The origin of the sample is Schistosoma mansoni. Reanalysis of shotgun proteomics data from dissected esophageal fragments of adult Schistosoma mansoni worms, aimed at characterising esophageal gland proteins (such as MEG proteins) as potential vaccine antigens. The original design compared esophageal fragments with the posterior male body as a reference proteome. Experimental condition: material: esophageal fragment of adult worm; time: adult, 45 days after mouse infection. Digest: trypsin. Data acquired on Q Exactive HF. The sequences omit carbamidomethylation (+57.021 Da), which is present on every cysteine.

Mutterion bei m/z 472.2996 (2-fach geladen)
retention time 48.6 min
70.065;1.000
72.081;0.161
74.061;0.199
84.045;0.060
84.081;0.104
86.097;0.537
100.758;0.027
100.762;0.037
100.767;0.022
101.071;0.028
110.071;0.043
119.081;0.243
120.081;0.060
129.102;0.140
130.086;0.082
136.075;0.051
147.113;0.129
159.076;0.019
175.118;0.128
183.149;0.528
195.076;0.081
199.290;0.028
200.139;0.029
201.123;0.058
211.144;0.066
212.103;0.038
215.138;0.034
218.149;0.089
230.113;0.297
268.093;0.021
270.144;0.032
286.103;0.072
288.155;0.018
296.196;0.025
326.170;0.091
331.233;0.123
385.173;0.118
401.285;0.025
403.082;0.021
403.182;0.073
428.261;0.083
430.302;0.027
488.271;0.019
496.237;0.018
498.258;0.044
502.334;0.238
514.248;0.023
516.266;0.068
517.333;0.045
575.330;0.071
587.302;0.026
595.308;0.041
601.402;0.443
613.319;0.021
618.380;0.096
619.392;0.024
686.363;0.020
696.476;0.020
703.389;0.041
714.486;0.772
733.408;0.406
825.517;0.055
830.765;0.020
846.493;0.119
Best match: TQIVTLLR - confident, 99%
Modified residues: none
Precursor error: -1.7 ppm
Intensity explained: 40%
Protein: Phospholipid-transporting ATPase (A0A3Q0KJ05)
Protein's organism: Schistosoma mansoni
Stretches of unproven order: T1-Q2
Labelled peaks:
V immonium: 72.081
a1: 74.061
Q-NH3 immonium: 84.045
L/I immonium: 86.097
Q immonium: 101.071
y1: 175.118
b2-H2O: 212.103
b2: 230.113
b3-NH3: 326.170
y3: 401.285
y4: 502.334
y5: 601.402
y6-H2O: 696.476
y6: 714.486
y7-NH3: 825.517